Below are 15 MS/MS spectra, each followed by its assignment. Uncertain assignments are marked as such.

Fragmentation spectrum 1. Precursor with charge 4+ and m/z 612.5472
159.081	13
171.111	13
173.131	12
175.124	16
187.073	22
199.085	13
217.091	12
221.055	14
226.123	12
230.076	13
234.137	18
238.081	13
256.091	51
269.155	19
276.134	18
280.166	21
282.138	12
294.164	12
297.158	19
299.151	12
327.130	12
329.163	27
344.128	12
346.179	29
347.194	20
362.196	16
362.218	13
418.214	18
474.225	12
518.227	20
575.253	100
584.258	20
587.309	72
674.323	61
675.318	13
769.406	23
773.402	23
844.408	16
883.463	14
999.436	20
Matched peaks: 362.20 y4; 587.31 y6 +PQ; 294.16 y6++; 769.41 y8-H2O; 883.46 y9-H2O
Proposed sequence: S[Phospho]QTVHFQGNPVTVANSIPQAGSK
Match probability: 0.40
Runners-up: SQTVHFQGNPVTVANS[Phospho]IPQAGSK (prob. 0.15); none of these (prob. 0.45)
Positional isomers that this scan does not fully resolve.

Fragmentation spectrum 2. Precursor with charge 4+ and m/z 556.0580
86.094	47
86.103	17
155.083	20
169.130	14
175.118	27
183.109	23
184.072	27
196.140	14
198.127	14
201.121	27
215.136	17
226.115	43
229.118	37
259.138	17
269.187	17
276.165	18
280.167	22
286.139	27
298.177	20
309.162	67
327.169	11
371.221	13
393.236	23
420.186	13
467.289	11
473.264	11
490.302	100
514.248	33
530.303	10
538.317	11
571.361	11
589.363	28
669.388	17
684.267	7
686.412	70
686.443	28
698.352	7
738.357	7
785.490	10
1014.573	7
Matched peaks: 175.12 y1 +R; 276.17 y2 +T; 490.30 y4 +TL; 589.36 y5 +V; 686.41 y6 +P; 785.49 y7 +V; 229.12 b2 +ID; 514.25 b5 +IGD; 259.14 y2-NH3; 473.26 y4-NH3; 571.36 y5-H2O; 669.39 y6-NH3; 738.36 b7-NH3; 201.12 a2; 215.14 internal TL; 286.14 internal DIG; 298.18 internal TVP; 86.09 imm(L/I)
Proposed sequence: IDIGDLQNLQPGATVPVTLTR
Match probability: 0.90
Modifications: none; Bond coverage: 8 of 20; Species: Escherichia coli

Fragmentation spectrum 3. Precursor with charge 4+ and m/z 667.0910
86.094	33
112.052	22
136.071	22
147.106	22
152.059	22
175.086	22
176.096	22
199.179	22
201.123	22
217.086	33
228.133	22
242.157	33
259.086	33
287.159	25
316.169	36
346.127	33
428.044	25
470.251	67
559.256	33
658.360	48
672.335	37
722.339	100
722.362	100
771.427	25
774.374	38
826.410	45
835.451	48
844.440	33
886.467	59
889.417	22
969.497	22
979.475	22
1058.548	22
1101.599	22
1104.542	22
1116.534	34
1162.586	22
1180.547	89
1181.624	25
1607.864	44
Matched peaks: 722.34 y6; 1180.55 y10; 316.17 b3 +AML; 559.26 b5 +QD; 672.34 b6 +I; 844.44 b8 +AT; 1058.55 b10 +LT; 771.43 y7-CH4SO; 826.41 b8-H2O; 346.13 internal SEE; 86.09 imm(L/I)
Proposed sequence: AMLQDIATLTGGTVISEEIGM[Oxidation]ELEK
Match probability: 0.90
Modifications: oxidation on M21; Bond coverage: 7 of 24; Species: Escherichia coli

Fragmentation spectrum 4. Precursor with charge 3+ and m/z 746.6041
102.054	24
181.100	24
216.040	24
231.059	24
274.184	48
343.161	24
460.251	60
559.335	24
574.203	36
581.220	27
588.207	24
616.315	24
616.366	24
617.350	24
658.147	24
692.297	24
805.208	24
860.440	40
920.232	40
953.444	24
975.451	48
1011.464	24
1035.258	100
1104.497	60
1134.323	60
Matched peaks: 274.18 y2 +VR; 460.25 y4 +GE; 559.34 y5 +V; 975.45 y9; 1104.50 y10 +E; 231.06 b2 +DD; 920.23 b7; 1035.26 b8 +D; 1134.32 b9 +V; 658.15 b5-H2O
Proposed sequence: DDDSY[Phospho]DEDVEDDEGVGEVR
Match probability: 0.85
Runners-up: none of these (prob. 0.15)
Modifications: phosphorylation on Y5; Bond coverage: 8 of 18; Species: Escherichia coli

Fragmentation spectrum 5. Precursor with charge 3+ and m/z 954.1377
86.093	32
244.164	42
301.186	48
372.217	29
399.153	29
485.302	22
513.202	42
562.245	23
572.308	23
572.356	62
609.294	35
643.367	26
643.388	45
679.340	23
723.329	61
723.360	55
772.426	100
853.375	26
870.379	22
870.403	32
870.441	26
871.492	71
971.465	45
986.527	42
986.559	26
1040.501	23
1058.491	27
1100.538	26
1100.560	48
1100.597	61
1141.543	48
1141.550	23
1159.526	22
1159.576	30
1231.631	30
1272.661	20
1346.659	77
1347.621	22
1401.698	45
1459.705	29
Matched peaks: 244.16 y2 +PK; 301.19 y3 +G; 372.22 y4 +A; 485.30 y5 +L; 643.37 y7 +AS; 772.43 y8 +E; 871.49 y9 +V; 986.53 y10 +D; 1100.56 y11 +N; 1459.71 y14 +LDM; 513.20 b5; 723.33 b7 +PI; 870.40 b8 +F; 971.47 b9 +T; 1058.49 b10 +S; 1159.53 b11 +T; 853.38 b8-NH3; 399.15 internal PGDE
Proposed sequence: NPGDEPIFTSTLELDMNDVEASLAGPK
Match probability: 0.99
Modifications: none; Bond coverage: 16 of 26; Species: Escherichia coli

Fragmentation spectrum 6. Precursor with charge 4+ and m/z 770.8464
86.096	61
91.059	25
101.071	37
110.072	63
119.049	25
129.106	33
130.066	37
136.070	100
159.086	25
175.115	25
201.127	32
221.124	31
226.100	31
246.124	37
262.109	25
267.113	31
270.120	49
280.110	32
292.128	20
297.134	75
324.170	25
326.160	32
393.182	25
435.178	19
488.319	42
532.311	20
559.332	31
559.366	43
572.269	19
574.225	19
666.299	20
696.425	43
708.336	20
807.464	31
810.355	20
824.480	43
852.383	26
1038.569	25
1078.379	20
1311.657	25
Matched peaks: 488.32 y4; 559.37 y5 +A; 696.43 y6 +H; 824.48 y7 +Q; 1038.57 y9 +VD; 807.46 y7-NH3; 297.13 b2-H2O; 101.07 a1; 86.10 imm(L/I); 110.07 imm(H)
Proposed sequence: QWVNM[Oxidation]QDDYHC[Carbamidomethyl]IYC[Carbamidomethyl]IVDQHAITVR
Match probability: 0.60
Runners-up: none of these (prob. 0.40)

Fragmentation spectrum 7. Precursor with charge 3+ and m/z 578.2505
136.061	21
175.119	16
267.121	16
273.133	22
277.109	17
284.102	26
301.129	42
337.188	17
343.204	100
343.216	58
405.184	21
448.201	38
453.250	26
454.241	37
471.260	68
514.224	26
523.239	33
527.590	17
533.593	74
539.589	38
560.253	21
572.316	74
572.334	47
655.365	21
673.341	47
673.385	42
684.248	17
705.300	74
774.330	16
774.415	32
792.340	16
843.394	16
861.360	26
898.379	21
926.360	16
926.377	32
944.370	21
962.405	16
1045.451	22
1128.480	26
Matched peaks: 175.12 y1 +R; 343.20 y3 +PA; 471.26 y4 +Q; 572.32 y5 +T; 337.19 y6++ +T; 774.42 y7 +T; 301.13 b2 +YH; 448.20 b3 +F; 705.30 b5 +EQ; 792.34 b6 +S; 454.24 y4-NH3; 655.37 y6-H2O; 774.33 b6-H2O; 861.36 b7-H3PO4; 962.41 b8-H3PO4; 273.13 a2
Proposed sequence: YHFEQSS[Phospho]TTTQPAR
Match probability: 0.80
Runners-up: YHFEQS[Phospho]STTTQPAR (prob. 0.10)
Positional isomers that this scan does not fully resolve.
Species: Escherichia coli

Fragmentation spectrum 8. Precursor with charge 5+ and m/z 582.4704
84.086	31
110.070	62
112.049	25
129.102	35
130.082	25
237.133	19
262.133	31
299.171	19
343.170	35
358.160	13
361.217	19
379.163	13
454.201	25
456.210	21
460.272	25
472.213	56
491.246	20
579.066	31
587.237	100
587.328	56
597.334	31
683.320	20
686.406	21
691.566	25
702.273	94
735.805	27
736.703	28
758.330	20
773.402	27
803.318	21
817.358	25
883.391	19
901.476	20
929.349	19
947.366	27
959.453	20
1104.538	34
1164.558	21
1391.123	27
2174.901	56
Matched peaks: 460.27 y4; 597.33 y5 +H; 299.17 y5++; 343.17 b3 +RGE; 472.21 b4 +E; 587.24 b5 +D; 702.27 b6 +D; 803.32 b7 +T; 947.37 b9 +SG; 454.20 b12+++ +HYL; 2174.90 b20; 129.10 y1-H2O; 773.40 y7-H2O; 929.35 b9-H2O; 579.07 precursor-NH3^5; 237.13 internal HV; 110.07 imm(H)
Proposed sequence: RGEEDDTSGHYLRDSAQEAGHHVVDK
Match probability: 0.90
Modifications: none; Bond coverage: 10 of 25; Species: Escherichia coli

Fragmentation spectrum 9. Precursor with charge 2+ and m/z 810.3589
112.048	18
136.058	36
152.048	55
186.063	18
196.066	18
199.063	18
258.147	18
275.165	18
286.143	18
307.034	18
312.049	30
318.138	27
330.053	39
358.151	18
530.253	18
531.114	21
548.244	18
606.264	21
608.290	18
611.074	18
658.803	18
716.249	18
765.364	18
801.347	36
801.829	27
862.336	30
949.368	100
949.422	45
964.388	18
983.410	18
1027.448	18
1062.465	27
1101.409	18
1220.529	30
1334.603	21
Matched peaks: 862.34 y7; 949.37 y8 +S; 1062.47 y9 +I; 1220.53 y11 +GT; 286.14 b3 +DAV; 983.41 b9-H2O; 258.15 a3; 801.35 precursor-H2O++; 801.83 precursor-NH3++
Proposed sequence: DAVNGTISY[Phospho]TNEAGK
Match probability: 0.90
Modifications: phosphorylation on Y9; Bond coverage: 5 of 14; Species: Escherichia coli

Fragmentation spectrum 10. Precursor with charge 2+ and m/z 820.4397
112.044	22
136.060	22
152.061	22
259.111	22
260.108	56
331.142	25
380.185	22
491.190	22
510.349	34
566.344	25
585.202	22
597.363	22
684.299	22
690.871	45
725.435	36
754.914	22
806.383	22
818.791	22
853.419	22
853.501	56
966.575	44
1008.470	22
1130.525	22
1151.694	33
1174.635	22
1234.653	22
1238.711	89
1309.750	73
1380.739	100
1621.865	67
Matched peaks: 510.35 y4; 597.36 y5 +S; 725.44 y6 +Q; 853.50 y7 +Q; 966.58 y8 +L; 1380.74 y13; 690.87 y13++; 754.91 y14++ +Q; 260.11 b2 +MQ; 331.14 b3 +A; 1130.53 b11
Proposed sequence: MQAASGQLQQSHLLK
Match probability: 0.99
Modifications: none; Bond coverage: 8 of 14; Species: Escherichia coli

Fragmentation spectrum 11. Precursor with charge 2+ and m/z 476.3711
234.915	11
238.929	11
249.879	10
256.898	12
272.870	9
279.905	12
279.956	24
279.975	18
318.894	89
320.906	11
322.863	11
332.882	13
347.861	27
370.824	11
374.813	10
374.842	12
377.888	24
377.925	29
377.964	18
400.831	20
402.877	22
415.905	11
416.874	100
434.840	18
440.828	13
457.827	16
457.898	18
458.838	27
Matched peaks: nothing assigned
Proposed sequence: unassigned

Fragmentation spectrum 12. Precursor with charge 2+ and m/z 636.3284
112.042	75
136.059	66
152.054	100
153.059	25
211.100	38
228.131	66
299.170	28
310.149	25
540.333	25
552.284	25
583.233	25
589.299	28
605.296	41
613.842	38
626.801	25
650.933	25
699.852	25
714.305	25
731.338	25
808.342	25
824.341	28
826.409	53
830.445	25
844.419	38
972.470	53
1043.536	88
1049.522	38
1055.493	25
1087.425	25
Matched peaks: nothing assigned
Proposed sequence: unidentified

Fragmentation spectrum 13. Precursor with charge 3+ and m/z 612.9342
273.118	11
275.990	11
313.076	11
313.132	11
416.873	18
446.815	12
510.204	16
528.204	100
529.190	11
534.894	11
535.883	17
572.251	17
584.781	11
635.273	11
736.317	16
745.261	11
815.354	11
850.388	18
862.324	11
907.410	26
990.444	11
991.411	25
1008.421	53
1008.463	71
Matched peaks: nothing assigned
Proposed sequence: unassigned

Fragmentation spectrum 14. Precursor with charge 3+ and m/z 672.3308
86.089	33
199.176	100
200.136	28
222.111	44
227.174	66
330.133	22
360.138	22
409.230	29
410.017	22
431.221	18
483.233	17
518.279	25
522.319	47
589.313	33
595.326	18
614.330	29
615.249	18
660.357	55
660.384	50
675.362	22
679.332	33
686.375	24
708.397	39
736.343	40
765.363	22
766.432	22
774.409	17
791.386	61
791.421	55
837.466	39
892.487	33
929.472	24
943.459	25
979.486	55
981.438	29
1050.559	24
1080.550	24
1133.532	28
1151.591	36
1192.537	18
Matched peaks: nothing assigned
Proposed sequence: no reliable match

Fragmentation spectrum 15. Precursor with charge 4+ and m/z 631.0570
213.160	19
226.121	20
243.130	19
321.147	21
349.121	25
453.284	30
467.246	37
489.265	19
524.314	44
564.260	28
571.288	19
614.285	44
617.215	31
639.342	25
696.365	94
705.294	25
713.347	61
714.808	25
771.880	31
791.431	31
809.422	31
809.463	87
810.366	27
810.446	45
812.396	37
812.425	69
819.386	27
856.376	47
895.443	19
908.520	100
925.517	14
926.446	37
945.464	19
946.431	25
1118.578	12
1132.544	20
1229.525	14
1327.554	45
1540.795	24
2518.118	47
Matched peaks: nothing assigned
Proposed sequence: not identified

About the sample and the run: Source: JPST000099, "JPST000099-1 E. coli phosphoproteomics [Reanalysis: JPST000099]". Organism of origin: Escherichia coli. Peptides were generated by digestion with trypsin. Recorded on TripleTOF 5600.